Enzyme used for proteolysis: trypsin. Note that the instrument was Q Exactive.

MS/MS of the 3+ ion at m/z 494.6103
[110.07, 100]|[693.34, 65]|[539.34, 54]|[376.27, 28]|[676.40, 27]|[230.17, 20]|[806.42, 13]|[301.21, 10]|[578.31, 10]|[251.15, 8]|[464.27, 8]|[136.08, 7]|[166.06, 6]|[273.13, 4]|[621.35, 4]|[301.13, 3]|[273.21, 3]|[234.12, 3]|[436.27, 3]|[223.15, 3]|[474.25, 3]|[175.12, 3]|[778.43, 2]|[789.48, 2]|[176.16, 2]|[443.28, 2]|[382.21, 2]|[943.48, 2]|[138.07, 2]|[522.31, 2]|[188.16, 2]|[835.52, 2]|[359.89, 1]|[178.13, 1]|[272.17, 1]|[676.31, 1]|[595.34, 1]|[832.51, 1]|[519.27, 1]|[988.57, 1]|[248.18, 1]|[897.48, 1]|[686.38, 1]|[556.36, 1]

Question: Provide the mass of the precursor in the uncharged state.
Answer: 1480.809 Da, i.e. (m/z − 1.00728) × 3.

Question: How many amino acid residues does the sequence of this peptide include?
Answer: A total of 8 residues.

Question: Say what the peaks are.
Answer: y1 +K[+229.1629] (376.27), y2 +Y (539.34), y3 +H (676.40), y4 +L (789.48), b1 +[+229.1629]-A (301.21), b2 +Y (464.27), b3 +N (578.31), b4 +D (693.34), b5 +L (806.42), b6 +H (943.48), y2-NH3 (522.31), b4-NH3 (676.31), a1 (273.21), a2 (436.27), a5 (778.43), internal LH-CO (223.15), internal LH (251.15), internal HY-CO (273.13), internal HY (301.13), immonium H (110.07), immonium Y (136.08), whole tag (230.17)

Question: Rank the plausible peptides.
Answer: [+229.1629]-AYNDLHYK[+229.1629] - confident

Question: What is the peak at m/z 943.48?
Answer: m/z 943.48 is identified as b6, representing the first 6 residues (AYNDLH), charge 1+.

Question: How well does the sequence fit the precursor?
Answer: Expected m/z 494.6099; deviation +0.7 ppm.

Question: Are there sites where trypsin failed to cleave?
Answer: Missed sites: 0.